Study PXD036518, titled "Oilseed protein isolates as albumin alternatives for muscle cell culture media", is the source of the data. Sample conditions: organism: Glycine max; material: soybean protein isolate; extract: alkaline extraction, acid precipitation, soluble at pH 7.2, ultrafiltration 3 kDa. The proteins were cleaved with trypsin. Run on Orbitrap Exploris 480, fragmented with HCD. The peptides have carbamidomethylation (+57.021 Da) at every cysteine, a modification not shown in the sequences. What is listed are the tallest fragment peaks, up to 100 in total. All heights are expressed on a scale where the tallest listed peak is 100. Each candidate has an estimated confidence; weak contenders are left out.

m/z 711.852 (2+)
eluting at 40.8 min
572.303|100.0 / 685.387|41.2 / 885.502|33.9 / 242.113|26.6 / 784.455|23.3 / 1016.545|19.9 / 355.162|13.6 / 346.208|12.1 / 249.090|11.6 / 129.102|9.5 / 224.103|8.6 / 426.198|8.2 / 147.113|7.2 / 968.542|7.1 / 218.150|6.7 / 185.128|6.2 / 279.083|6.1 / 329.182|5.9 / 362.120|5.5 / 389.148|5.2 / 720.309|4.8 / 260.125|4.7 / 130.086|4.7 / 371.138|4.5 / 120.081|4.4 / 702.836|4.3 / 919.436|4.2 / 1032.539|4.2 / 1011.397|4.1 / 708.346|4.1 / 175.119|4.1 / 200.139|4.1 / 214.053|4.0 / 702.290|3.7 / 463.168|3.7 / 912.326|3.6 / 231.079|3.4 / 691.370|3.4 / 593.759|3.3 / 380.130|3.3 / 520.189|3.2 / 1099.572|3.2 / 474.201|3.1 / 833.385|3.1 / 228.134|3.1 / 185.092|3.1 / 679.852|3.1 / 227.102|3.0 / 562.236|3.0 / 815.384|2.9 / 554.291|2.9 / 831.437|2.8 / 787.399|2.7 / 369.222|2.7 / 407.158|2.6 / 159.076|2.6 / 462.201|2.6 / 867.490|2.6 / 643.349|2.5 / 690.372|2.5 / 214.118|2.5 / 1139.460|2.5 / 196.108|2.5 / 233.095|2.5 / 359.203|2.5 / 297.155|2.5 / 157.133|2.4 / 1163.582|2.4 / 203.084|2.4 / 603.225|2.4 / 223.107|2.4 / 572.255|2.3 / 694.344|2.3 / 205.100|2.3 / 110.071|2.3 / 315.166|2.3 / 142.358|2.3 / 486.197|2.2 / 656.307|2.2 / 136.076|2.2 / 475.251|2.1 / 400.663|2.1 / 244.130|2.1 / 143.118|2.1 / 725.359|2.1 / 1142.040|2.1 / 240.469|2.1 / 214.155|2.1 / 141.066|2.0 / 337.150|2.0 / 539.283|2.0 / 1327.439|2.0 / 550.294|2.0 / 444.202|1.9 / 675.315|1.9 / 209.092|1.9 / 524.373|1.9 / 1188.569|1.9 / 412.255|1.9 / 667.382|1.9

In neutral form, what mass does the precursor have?
First m/z − 1.00728, then × 2: 1421.689 Da.

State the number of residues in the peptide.
Length: 13 residues.

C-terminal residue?
Lysine, K.

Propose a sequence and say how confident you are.
1) GTTM(ox)MTVLPEQAK [firm]

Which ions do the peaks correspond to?
147.11 is y1 | 218.15 is y2 | 346.21 is y3 | 475.25 is y4 | 572.30 is y5 | 685.39 is y6 | 784.46 is y7 | 885.50 is y8 | 1016.55 is y9 | 1163.58 is y10 | 159.08 is b2 | 260.13 is b3 | 407.16 is b4 | 129.10 is y1-H2O | 130.09 is y1-NH3 | 200.14 is y2-H2O | 329.18 is y3-NH3 | 554.29 is y5-H2O | 667.38 is y6-H2O | 867.49 is y8-H2O | 141.07 is b2-H2O | 242.11 is b3-H2O | 389.15 is b4-H2O | 474.20 is b5-CH4SO | 520.19 is b5-H2O | 720.31 is b7-H2O | 787.40 is b8-CH4SO | 833.39 is b8-H2O | 679.85 is precursor-CH4SO++ | 205.10 is internal MT-CO | 209.09 is internal PE-H2O | 227.10 is internal PE | 231.08 is internal TM(ox)-H2O | 233.10 is internal MT | 249.09 is internal TM(ox) | 279.08 is internal M(ox)M | 337.15 is internal PEQ-H2O | 355.16 is internal PEQ | 362.12 is internal TM(ox)M-H2O | 380.13 is internal TM(ox)M | 426.20 is internal PEQA

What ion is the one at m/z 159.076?
m/z 159.076 is due to b2, that is, the first 2 residues (GT), charge 1+.

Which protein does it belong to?
Oleosin (GLYMA_05G004300, A0A0R0JP17, Glycine max), residues 149 to 161.

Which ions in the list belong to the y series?
y1, y2, y3, y4, y5, y6, y7, y8, y9 and y10.

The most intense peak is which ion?
Assignment for m/z 572.303: y5, i.e. the last 5 residues (PEQAK), charge 1+.